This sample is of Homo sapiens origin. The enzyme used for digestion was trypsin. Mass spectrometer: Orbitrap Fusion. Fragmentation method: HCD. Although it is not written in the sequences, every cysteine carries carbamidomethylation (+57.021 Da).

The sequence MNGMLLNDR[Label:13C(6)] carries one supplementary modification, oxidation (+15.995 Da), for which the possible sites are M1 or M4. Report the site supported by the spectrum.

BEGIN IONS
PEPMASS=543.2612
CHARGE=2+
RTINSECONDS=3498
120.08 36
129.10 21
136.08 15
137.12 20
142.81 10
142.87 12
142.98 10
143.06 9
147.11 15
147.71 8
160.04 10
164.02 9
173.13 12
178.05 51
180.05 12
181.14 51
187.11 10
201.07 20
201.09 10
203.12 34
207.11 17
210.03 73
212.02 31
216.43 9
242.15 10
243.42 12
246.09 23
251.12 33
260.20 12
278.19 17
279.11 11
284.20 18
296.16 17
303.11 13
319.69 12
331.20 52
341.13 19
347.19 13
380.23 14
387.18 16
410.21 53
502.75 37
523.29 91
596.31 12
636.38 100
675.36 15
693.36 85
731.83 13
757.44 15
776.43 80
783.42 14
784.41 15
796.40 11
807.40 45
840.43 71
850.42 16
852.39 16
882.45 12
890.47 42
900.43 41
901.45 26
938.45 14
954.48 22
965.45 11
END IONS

b2 at 246.09, y7 at 840.43 and y8 at 954.48 can be explained by M4 but not by M1. M4 bears the modification, and the peptide is MNGM[Oxidation]LLNDR[Label:13C(6)].

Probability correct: 0.99
Interpreted peaks: 181.14: y1 | 246.09: b2 | 296.16: y2 | 303.11: b3 | 410.21: y3 | 523.29: y4 | 636.38: y5 | 776.43: y7-CH4SO | 783.42: y6 | 840.43: y7 | 954.48: y8